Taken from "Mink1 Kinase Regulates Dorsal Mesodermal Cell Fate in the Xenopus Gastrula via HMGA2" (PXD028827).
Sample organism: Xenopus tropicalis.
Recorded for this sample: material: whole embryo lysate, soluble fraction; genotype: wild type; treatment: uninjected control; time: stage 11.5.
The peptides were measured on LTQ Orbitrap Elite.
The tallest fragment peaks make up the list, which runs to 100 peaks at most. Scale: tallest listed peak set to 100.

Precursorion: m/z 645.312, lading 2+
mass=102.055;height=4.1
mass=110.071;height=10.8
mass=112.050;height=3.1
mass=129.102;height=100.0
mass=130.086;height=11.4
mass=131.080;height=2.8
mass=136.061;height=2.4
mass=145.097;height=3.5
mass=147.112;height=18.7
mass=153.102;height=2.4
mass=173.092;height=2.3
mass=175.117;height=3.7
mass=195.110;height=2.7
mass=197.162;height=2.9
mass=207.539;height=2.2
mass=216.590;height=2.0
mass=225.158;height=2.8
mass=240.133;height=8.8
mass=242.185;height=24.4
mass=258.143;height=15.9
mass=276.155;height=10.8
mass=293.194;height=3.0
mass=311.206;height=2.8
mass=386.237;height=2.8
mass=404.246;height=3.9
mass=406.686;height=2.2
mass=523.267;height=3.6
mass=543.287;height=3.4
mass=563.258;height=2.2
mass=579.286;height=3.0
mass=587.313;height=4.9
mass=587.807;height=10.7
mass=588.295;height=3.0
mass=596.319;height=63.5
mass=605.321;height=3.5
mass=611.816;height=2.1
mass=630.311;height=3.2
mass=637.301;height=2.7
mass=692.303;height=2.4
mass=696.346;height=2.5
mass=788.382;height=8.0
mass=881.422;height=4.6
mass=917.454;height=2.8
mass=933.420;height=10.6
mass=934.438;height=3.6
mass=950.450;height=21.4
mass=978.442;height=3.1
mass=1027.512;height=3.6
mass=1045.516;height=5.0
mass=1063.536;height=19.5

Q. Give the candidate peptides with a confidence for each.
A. {"KLS[Phospho]ANYEKEK": "firm, 99%"}

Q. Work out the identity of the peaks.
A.
ion	m/z
y1-18	129.102
precursor-98^2	596.319
b2	242.185
y8-98	950.450
y9-98	1063.536
y1	147.112
y2-18	258.143
y1-17	130.086
y2	276.155
b7-98	788.382
b9-98	1045.516
y7	881.422
imm E	102.055
y3	404.246
b9-98^2	523.267
b2-17	225.158
b3-98	311.206
y3-18	386.237
y5	696.346
b9-18^2	563.258

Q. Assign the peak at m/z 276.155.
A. The signal at m/z 276.155 is annotated y2: the last 2 residues (EK), charge 1+.